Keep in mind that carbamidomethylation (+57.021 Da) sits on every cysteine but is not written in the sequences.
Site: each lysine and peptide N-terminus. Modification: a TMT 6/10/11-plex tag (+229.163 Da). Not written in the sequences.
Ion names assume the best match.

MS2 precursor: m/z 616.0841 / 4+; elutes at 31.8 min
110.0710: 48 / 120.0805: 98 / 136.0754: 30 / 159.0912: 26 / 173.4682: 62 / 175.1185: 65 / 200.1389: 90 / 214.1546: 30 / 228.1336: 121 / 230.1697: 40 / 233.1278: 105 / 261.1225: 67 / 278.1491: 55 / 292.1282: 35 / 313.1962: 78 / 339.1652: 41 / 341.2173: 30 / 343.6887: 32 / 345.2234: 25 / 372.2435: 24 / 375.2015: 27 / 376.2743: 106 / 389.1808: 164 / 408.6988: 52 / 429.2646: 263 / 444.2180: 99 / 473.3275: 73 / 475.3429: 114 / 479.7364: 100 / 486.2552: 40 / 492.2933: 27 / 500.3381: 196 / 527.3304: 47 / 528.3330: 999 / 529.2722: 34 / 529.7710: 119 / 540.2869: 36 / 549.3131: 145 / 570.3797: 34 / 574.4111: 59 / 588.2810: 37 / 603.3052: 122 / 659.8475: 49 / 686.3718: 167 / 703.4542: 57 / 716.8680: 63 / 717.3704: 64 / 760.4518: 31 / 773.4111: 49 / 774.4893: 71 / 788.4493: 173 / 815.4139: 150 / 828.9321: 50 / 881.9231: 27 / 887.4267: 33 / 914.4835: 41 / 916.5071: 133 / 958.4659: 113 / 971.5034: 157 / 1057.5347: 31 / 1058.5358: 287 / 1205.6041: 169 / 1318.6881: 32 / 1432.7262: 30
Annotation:
y1: 175.1185
y3: 345.2234
y4: 492.2933
y5: 549.3131
y6: 686.3718
y6²⁺: 343.6887
y7: 815.4139
y8: 914.4835
y9: 971.5034
y9²⁺: 486.2552
y10: 1058.5358
y10²⁺: 529.7710
y11: 1205.6041
y11²⁺: 603.3052
y12: 1318.6881
y12²⁺: 659.8475
y13: 1432.7262
y13²⁺: 716.8680
y14²⁺: 773.4111
b2: 372.2435
b3: 429.2646
b4: 528.3330
b6: 788.4493
b7: 916.5071
y15-NH3²⁺: 828.9321
a4: 500.3381
a6: 760.4518
int. IN-CO: 200.1389
int. IN: 228.1336
int. PY-CO: 233.1278
int. PY: 261.1225
int. YQ: 292.1282
int. INL: 341.2173
int. NLF: 375.2015
int. PYQ: 389.1808
immonium H: 110.0710
immonium F: 120.0805
immonium Y: 136.0754
whole tag: 230.1697
y13²⁺ isotope: 717.3704
Call: AAGVPYQINLFSGVEHGFAVR - 99%
Molecular formula: C111[13C]4H174N29[15N]O30
Precursor error: -1.8 ppm
Explained intensity: 76%
Cleavages seen: 17 of 20
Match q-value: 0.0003
Protein match: Putative cytoplasm protein (CTHT_0039900, G0S8P8)
Location: 204-224

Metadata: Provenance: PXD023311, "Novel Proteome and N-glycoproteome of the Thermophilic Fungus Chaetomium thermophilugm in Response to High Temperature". Species of origin: Thermochaetoides thermophila. Sample conditions: strain: CGMCC 3.17990; material: mycelium; medium: CCM medium; time: 3 days growth; temperature: 30, 50 and 55 °C mixed in one TMT set; fraction: 7. Protease: trypsin. The instrument in this experiment was Q Exactive Plus; ions were fragmented by HCD.